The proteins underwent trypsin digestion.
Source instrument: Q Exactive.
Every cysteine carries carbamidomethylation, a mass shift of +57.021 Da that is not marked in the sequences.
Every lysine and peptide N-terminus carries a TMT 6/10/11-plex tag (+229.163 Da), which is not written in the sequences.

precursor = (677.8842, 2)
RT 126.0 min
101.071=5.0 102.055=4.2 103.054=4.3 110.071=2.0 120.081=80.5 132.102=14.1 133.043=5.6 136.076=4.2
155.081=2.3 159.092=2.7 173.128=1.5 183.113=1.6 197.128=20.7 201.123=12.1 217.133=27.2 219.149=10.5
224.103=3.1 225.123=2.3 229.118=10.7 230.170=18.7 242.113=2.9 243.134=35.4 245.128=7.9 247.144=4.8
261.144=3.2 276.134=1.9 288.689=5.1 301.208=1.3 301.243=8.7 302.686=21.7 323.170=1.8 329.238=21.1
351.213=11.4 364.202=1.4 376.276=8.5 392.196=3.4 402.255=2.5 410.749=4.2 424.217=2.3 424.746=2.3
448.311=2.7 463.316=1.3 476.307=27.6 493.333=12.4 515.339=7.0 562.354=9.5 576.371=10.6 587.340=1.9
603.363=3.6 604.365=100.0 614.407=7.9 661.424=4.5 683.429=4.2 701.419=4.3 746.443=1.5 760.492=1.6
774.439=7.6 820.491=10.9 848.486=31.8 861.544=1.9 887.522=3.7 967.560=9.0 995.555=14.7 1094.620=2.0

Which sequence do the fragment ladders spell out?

Precursor (2+) at m/z 677.8842: neutral mass 1353.754 Da.

With a proton (1.007) as the starting point, the b ladder from the N-terminus reads:
b1 329.238: +328.231 = V with the terminal +229.16
b2 476.307: +147.069 = F
b3 604.365: +128.058 = Q
b4 701.419: +97.054 = P
b5 848.486: +147.067 = F
b6 995.555: +147.069 = F
b7 1094.620: +99.065 = V
MH+ - H2O - last b ion: 242.13 = tentatively E + L/I, order unknown

The steps fix VFQPFFV[gap 242.13], where a mass stands for residues that they leave open.

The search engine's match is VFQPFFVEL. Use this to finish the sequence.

EL accounts for the 242.13 gap (calc. 242.127).
Total: 1353.754 Da calculated, 1353.754 Da from the precursor.

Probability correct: 99%
Assignments:
m/z 101.07: imm Q
m/z 102.06: imm E
m/z 120.08: imm F
m/z 132.10: y_1
m/z 201.12: int(VE-CO)
m/z 217.13: int(PF-CO)
m/z 219.15: int(FV-CO)
m/z 229.12: int(VE)
m/z 230.17: intact tag
m/z 243.13: y_2-H2O
m/z 245.13: int(PF)
m/z 247.14: int(FV)
m/z 261.14: y_2
m/z 276.13: int(FQ)
m/z 301.24: a_1
m/z 329.24: b_1
m/z 392.20: int(PFF)
m/z 448.31: a_2
m/z 476.31: b_2
m/z 576.37: a_3
m/z 587.34: b_3-NH3
m/z 604.37: b_3
m/z 701.42: b_4
m/z 820.49: a_5
m/z 848.49: b_5
m/z 967.56: a_6
m/z 995.56: b_6
m/z 1094.62: b_7